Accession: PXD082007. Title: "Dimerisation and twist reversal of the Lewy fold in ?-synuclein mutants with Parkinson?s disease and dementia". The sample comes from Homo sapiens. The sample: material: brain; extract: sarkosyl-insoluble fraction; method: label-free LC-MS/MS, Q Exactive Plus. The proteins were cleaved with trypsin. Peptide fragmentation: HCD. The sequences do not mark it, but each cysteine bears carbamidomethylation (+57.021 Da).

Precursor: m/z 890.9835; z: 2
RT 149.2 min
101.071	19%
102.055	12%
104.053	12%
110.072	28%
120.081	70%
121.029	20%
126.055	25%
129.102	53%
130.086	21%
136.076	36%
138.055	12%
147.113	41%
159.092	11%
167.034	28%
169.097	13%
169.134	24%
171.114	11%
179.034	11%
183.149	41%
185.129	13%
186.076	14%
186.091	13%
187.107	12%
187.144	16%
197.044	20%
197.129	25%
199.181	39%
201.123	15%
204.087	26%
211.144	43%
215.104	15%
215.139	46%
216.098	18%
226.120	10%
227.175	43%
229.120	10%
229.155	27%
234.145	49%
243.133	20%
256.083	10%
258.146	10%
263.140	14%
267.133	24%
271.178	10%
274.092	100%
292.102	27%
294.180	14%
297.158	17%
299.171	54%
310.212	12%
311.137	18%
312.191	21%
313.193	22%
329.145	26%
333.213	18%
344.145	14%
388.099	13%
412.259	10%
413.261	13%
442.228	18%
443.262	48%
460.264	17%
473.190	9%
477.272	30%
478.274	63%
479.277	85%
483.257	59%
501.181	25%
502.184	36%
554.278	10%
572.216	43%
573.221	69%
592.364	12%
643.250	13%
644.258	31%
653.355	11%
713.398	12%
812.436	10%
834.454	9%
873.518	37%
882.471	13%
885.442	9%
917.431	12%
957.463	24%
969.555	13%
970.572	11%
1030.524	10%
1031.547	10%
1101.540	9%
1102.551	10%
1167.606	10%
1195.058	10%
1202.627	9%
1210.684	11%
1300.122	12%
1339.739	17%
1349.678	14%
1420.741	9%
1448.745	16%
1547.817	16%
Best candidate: (ac)-ATNIEQIFRSFVVSK, high
Calculated monoisotopic mass: 1779.9519 Da | Explained intensity: 21% | Backbone bonds with an ion: 11 of 14 | Organism: Homo sapiens | Neutral mass: 1779.952 Da | Residues whose order the peaks leave open: Q6-I7, F8-S10
Explained peaks: 101.071 = imm Q, 102.055 = imm E, 120.081 = imm F, 129.102 = y1-H2O, 130.086 = y1-NH3, 147.113 = y1, 187.107 = a2, 215.104 = b2, 234.145 = y2, 311.137 = b3-H2O, 329.145 = b3, 333.213 = y3, 442.228 = b4, 834.454 = y14++, 882.471 = p-NH3++, 969.555 = y8, 1202.627 = b10, 1210.684 = y10, 1339.739 = y11, 1349.678 = b11, 1448.745 = b12, 1547.817 = b13